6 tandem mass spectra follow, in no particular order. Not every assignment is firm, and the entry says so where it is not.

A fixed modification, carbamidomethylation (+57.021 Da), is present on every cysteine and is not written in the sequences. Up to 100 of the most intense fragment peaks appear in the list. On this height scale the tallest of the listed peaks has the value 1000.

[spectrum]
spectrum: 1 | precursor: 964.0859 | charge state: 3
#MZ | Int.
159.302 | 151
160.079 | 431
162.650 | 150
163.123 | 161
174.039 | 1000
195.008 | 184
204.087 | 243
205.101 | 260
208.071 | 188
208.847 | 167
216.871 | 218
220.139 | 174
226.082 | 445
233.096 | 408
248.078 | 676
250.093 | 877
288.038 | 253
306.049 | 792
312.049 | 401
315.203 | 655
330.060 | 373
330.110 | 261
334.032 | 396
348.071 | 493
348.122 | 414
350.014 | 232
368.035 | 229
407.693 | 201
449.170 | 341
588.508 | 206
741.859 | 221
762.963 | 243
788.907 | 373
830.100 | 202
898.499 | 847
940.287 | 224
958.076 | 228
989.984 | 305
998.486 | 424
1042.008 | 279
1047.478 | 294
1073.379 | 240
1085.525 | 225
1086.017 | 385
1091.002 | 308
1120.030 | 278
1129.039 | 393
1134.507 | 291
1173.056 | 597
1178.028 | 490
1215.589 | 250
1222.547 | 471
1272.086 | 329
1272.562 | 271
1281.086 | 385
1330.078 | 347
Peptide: no peptide assigned

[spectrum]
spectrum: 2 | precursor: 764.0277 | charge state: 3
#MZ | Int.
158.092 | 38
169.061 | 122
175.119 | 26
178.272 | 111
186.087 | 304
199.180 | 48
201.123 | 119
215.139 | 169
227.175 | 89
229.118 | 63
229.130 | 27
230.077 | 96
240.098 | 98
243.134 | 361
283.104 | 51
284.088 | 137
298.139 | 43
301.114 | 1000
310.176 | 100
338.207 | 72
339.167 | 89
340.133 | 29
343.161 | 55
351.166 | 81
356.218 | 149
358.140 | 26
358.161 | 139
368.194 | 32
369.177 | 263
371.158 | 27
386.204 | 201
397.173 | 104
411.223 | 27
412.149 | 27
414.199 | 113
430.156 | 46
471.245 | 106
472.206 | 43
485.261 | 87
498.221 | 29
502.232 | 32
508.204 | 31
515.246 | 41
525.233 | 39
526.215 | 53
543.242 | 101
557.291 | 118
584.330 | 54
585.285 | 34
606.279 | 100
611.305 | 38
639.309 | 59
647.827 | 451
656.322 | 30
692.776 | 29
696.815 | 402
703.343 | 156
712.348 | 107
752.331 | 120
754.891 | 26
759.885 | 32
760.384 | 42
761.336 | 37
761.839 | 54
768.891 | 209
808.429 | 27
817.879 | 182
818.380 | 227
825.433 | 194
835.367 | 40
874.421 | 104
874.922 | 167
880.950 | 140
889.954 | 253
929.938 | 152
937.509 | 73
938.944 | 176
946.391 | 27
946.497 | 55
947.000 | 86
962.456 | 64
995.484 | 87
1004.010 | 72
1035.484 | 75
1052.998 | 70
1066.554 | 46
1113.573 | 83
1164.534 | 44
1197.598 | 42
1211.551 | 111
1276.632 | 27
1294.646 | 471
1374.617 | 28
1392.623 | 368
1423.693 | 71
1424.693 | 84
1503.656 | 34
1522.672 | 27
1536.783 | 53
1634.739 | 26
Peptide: ANDIEILEPMESLRS[+79.9663]TTKY (50%) or ANDIEILEPMESLRST[+79.9663]TKY (35%) or ANDIEILEPMES[+79.9663]LRSTTKY (5%) or ANDIEILEPMESLRSTT[+79.9663]KY (5%)
Peaks accounted for (best match): 158.092 = a2, 169.061 = b2-NH3, 186.087 = b2, 199.180 = int(IL-CO), 201.123 = int(SL), 215.139 = int(IE-CO), 227.175 = int(IL), 229.118 = int(DI), 230.077 = int(ND), 243.134 = int(IE), 283.104 = b3-H2O, 284.088 = b3-NH3, 301.114 = b3, 310.176 = y2, 338.207 = int(IEI-H2O), 340.133 = int(EPM-H2O), 343.161 = int(NDI), 356.218 = int(IEI), 358.140 = int(EPM), 358.161 = int(DIE), 386.204 = a4, 397.173 = b4-NH3, 411.223 = y3, 414.199 = b4, 471.245 = int(DIEI), 472.206 = int(NDIE), 485.261 = int(EILE), 515.246 = a5, 525.233 = b5-H2O, 526.215 = b5-NH3, 543.242 = b5, 647.827 = y11-H3PO4²⁺, 656.322 = b6, 696.815 = y11²⁺, 712.348 = y12-H3PO4²⁺, 752.331 = y12-H2O²⁺, 761.336 = y12²⁺, 761.839 = y12²⁺ 13C, 768.891 = y13-H3PO4²⁺, 817.879 = y13²⁺, 818.380 = y13²⁺ 13C, 825.433 = y14-H3PO4²⁺, 835.367 = y6, 874.421 = y14²⁺, 874.922 = y14²⁺ 13C, 889.954 = y15-H3PO4²⁺, 929.938 = y15-H2O²⁺, 937.509 = y8-H3PO4, 938.944 = y15²⁺, 946.497 = y16-H3PO4²⁺, 947.000 = y16-H3PO4²⁺ 13C, 1004.010 = y17-H3PO4²⁺, 1035.484 = y8, 1052.998 = y17²⁺, 1066.554 = y9-H3PO4, 1164.534 = y9, 1197.598 = y10-H3PO4, 1294.646 = y11-H3PO4, 1374.617 = y11-H2O, 1392.623 = y11, 1423.693 = y12-H3PO4, 1424.693 = y12-H3PO4 13C, 1503.656 = y12-H2O, 1536.783 = y13-H3PO4, 1634.739 = y13

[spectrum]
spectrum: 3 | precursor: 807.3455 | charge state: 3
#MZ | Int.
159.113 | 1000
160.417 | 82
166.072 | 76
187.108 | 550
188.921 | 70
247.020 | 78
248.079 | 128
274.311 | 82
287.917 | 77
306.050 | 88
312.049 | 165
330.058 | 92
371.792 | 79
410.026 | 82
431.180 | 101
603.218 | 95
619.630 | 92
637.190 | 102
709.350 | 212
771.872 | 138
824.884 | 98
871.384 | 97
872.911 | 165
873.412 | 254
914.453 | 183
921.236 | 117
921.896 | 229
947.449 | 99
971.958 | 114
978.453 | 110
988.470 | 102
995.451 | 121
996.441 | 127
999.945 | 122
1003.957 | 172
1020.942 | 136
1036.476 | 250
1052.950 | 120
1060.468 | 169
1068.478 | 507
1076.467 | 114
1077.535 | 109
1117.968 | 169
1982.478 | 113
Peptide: unidentified

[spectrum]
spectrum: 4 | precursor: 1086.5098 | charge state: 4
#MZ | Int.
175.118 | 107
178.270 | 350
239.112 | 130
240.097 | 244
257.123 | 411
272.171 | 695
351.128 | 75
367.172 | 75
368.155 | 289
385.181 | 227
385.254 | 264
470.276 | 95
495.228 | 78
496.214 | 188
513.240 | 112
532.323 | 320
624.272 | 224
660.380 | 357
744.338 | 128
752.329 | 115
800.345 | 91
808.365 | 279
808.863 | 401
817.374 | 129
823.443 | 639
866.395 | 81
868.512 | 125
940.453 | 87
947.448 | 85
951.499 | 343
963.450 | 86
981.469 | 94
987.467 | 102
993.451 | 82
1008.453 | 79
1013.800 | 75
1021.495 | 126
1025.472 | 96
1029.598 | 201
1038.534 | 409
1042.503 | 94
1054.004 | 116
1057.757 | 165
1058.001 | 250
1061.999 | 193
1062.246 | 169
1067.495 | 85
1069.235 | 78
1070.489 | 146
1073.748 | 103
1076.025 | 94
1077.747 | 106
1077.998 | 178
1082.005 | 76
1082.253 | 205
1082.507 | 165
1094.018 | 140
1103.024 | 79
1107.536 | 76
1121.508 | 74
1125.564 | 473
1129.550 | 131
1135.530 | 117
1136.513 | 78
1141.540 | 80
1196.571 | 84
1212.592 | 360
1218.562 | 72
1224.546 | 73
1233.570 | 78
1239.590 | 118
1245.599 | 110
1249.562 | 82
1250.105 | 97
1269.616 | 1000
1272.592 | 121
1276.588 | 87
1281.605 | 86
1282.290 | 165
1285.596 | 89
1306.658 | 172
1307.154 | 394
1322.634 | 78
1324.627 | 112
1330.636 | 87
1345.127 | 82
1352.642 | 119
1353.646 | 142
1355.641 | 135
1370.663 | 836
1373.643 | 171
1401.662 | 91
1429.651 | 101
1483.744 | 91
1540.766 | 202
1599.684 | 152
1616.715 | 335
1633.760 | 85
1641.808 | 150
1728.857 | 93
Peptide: QQQQQQQQQSHQQPPFKTPS[+79.9663]FSTGLTGSSSQYQFLPR (55%) or QQQQQQQQQSHQQPPFKT[+79.9663]PSFSTGLTGSSSQYQFLPR (20%) or QQQQQQQQQSHQQPPFKTPSFS[+79.9663]TGLTGSSSQYQFLPR (20%)
Peaks accounted for (best match): 175.118 = y1, 239.112 = b2-H2O, 240.097 = b2-NH3, 257.123 = b2, 272.171 = y2, 367.172 = b3-H2O, 368.155 = b3-NH3, 385.181 = b3, 385.254 = y3, 470.276 = int(PPFK), 495.228 = b4-H2O, 496.214 = b4-NH3, 513.240 = b4, 532.323 = y4, 624.272 = b5-NH3, 660.380 = y5, 744.338 = b12-H2O²⁺, 752.329 = b6-NH3, 808.365 = b13-H2O²⁺, 808.863 = b13-NH3²⁺, 817.374 = b13²⁺, 823.443 = y6, 951.499 = y7, 1008.453 = b8-NH3, 1025.472 = b8, 1038.534 = y8, 1070.489 = y19²⁺, 1082.005 = prec-H2O⁴⁺, 1082.253 = prec-NH3⁴⁺, 1082.507 = prec-NH3⁴⁺ 13C, 1094.018 = b18-NH3²⁺, 1125.564 = y9, 1135.530 = b9-H2O, 1136.513 = b9-NH3, 1212.592 = y10, 1269.616 = y11, 1306.658 = y24-H3PO4²⁺, 1307.154 = y24-H3PO4²⁺ 13C, 1352.642 = y12-H2O, 1353.646 = y12-NH3, 1355.641 = y24²⁺, 1370.663 = y12, 1483.744 = y13, 1540.766 = y14, 1616.715 = b13-NH3, 1641.808 = y15, 1728.857 = y16

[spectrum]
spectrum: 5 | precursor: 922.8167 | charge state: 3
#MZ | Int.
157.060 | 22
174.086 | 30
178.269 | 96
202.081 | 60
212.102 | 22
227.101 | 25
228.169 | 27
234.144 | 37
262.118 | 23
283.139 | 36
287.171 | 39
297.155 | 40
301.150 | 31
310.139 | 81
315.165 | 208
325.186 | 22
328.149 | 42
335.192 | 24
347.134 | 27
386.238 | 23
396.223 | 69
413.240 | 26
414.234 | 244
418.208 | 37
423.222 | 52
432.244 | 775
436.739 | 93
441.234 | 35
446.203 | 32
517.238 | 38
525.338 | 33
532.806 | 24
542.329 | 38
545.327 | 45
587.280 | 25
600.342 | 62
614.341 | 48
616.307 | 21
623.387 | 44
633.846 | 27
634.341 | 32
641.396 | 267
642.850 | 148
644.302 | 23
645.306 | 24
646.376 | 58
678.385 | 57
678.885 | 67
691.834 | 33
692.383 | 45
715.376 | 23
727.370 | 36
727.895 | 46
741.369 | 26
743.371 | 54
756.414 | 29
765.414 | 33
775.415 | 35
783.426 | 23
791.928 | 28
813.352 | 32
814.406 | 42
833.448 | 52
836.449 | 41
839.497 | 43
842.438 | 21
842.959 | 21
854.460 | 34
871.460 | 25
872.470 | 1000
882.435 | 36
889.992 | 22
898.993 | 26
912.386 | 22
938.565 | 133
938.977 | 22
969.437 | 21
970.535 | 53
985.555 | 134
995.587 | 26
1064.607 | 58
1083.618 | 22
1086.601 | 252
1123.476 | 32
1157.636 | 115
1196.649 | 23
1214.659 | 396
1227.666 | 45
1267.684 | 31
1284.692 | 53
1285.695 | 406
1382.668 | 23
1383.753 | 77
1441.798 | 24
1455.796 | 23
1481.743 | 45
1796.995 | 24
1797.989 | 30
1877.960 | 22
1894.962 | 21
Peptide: NSLVKVPTVGS[+79.9663]YGVAGATLPETIPTSK (99%)
Order not shown by the fragments: N1-S2, P7-T8, S11-Y12, S26-K27
Peaks accounted for: 174.086 = a2, 202.081 = b2, 227.101 = int(PE), 228.169 = int(VK), 234.144 = y2, 287.171 = a3, 297.155 = b3-H2O, 301.150 = int(AGAT), 310.139 = int(PET-H2O), 315.165 = b3, 328.149 = int(PET), 335.192 = y3, 386.238 = a4, 396.223 = b4-H2O, 413.240 = int(TIPT), 414.234 = b4, 432.244 = y4, 436.739 = y8²⁺, 441.234 = int(TLPE), 532.806 = b11-H3PO4²⁺, 542.329 = b5, 545.327 = y5, 614.341 = b12-H3PO4²⁺, 623.387 = b6-H2O, 634.341 = y13-H2O²⁺, 641.396 = b6, 642.850 = b13-H3PO4²⁺, 646.376 = y6, 691.834 = b13²⁺, 692.383 = b14-H3PO4²⁺, 727.895 = b15-H3PO4²⁺, 741.369 = b14²⁺, 756.414 = b16-H3PO4²⁺, 775.415 = y7, 791.928 = b17-H3PO4²⁺, 839.497 = b8, 854.460 = y8-H2O, 872.470 = y8, 882.435 = b18-H2O²⁺, 898.993 = b19-H3PO4²⁺, 938.565 = b9, 938.977 = b19-H2O²⁺, 985.555 = y9, 995.587 = b10, 1064.607 = b11-H3PO4, 1086.601 = y10, 1157.636 = y11, 1196.649 = y12-H2O, 1214.659 = y12, 1227.666 = b12-H3PO4, 1267.684 = y13-H2O, 1284.692 = b13-H3PO4, 1285.695 = y13, 1382.668 = b13, 1383.753 = b14-H3PO4, 1441.798 = y15, 1481.743 = b14, 1796.995 = b19-H3PO4, 1797.989 = b19-H3PO4 13C, 1894.962 = b19

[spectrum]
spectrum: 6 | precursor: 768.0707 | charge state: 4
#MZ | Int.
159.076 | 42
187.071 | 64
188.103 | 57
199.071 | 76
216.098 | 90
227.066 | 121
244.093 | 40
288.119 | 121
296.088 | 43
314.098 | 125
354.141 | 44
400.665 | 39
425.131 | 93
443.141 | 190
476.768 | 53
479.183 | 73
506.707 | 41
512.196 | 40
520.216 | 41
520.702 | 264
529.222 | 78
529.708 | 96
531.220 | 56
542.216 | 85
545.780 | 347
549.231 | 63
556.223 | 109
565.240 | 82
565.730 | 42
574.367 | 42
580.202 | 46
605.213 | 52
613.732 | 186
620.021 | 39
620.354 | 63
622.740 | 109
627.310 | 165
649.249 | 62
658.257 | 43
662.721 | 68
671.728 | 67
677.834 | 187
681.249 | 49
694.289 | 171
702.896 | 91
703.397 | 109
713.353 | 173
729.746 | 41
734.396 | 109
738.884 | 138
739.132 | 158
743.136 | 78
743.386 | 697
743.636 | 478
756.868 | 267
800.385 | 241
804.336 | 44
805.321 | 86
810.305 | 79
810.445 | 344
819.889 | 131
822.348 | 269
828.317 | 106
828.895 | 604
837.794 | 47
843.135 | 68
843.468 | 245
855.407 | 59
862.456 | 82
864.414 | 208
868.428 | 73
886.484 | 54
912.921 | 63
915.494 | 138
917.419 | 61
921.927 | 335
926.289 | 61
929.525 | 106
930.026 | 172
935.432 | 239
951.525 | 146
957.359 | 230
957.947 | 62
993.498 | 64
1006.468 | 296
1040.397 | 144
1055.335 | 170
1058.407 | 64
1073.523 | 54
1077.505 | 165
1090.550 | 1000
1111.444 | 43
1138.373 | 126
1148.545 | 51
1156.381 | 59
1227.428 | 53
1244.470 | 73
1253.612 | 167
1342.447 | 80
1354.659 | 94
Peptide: S[+79.9663]DEEHTFETADAGSSATYPMQCSALRK (99%)
Order not shown by the fragments: S1-F7, S23-K27
Peaks accounted for: 159.076 = int(SA), 187.071 = int(AD), 216.098 = int(AGS), 244.093 = int(DAG), 288.119 = int(TAD), 314.098 = b3-H3PO4, 443.141 = b4-H3PO4, 479.183 = b8-H3PO4²⁺, 520.216 = int(YPMQ), 529.708 = b9-H3PO4²⁺, 545.780 = y9²⁺, 574.367 = y5, 580.202 = b5-H3PO4, 605.213 = b10-H2O²⁺, 622.740 = b11-H3PO4²⁺, 627.310 = y10²⁺, 658.257 = b12-H3PO4²⁺, 662.721 = b11-H2O²⁺, 671.728 = b11²⁺, 677.834 = y11²⁺, 681.249 = b6-H3PO4, 713.353 = y12²⁺, 734.396 = y6, 756.868 = y13²⁺, 800.385 = y14²⁺, 819.889 = y15-H2O²⁺, 828.317 = b7-H3PO4, 828.895 = y15²⁺, 855.407 = y16-H2O²⁺, 862.456 = y7, 864.414 = y16²⁺, 912.921 = y17-H2O²⁺, 921.927 = y17²⁺, 926.289 = b7, 957.359 = b8-H3PO4, 993.498 = y8, 1055.335 = b8, 1058.407 = b9-H3PO4, 1073.523 = y9-NH3, 1090.550 = y9, 1138.373 = b9-H2O, 1156.381 = b9, 1227.428 = b10, 1244.470 = b11-H3PO4, 1253.612 = y10, 1342.447 = b11, 1354.659 = y11

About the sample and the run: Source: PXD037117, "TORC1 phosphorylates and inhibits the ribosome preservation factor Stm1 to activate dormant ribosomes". Organisms in this study: Saccharomyces cerevisiae and Homo sapiens. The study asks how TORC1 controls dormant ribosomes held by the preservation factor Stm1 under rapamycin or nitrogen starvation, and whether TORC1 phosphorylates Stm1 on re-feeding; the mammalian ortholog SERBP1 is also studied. The instrument was Orbitrap Fusion Lumos.